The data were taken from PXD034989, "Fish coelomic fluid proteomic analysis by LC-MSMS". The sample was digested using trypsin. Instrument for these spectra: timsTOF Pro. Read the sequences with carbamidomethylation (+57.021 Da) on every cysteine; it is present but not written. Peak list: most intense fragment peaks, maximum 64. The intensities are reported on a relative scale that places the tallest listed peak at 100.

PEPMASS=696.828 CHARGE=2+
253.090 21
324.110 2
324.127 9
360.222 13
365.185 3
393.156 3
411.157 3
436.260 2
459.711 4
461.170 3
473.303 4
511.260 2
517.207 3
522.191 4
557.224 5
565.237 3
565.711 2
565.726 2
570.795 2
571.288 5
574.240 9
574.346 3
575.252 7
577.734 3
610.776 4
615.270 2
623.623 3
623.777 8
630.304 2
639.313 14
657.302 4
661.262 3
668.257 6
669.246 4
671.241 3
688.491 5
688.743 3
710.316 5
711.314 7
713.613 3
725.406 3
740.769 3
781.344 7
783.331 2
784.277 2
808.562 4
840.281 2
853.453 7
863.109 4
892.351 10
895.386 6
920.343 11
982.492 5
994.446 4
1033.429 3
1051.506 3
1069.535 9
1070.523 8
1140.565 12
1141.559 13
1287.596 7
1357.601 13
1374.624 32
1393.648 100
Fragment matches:
mz,ion
360.222,y3
473.303,y4
853.453,y7
982.492,y8
1069.535,y9
1140.565,y10
570.795,y10(2+)
639.313,y11(2+)
253.090,b2
324.127,b3
411.157,b4
669.246,b6
920.343,b8
1033.429,b9
574.240,b10(2+)
623.777,b11(2+)
1051.506,y9-18
630.304,y11-18(2+)
393.156,b4-18
522.191,b5-18
565.237,b10-18(2+)
565.726,b10-17(2+)
615.270,b11-17(2+)
892.351,a8
1141.559,y10 M+1
Best match: DHASEENHINVK
How sure: 99%
Runners-up: none
Molecular formula: C57H89N19O22
Intensity explained: 38%
Cleavages seen: 10 of 11
Protein: Vitellogenin (LOC115192166, A0A674F724)
Residues: 1448-1459
Order not fixed by the main ion series: N7-H8